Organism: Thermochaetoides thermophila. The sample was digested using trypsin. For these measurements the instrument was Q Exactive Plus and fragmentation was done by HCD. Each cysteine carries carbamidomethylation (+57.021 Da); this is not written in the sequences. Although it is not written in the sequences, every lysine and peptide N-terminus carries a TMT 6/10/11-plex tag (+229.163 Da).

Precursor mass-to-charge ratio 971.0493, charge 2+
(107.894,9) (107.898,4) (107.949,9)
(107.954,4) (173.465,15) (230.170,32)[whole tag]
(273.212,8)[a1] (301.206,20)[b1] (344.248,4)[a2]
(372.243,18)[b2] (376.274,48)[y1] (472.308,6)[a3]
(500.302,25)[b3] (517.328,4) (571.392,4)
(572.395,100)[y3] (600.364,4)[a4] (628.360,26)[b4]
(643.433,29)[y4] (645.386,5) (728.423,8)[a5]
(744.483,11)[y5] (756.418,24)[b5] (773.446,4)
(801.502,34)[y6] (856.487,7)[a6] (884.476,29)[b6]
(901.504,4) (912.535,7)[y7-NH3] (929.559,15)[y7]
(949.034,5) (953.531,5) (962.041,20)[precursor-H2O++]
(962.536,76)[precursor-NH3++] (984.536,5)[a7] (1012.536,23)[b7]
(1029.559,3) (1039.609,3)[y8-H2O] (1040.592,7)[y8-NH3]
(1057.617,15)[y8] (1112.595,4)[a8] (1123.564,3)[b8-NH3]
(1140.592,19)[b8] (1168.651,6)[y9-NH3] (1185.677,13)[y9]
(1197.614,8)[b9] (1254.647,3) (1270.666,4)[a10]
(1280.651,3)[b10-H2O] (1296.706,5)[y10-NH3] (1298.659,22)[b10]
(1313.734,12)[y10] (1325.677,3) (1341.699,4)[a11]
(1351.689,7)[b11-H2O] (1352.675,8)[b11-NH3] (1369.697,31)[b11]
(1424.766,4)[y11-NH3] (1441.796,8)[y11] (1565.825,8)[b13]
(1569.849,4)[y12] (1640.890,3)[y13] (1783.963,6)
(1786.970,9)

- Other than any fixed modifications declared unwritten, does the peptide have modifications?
  The answer is no.

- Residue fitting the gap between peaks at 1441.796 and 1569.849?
  The observed gap, 128.053, agrees with the residue mass of glutamine (Q), 128.059.

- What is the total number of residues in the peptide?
  The peptide is 14 residues long.

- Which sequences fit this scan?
  AAQQQQQQGTAPVK
Chance of being right: 0.99

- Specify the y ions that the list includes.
  y1, y3, y4, y5, y6, y7, y8, y9, y10, y11, y12 and y13.

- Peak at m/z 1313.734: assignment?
  Ion y10 is the peak at m/z 1313.734: the last 10 residues (QQQQGTAPVK), charge 1+.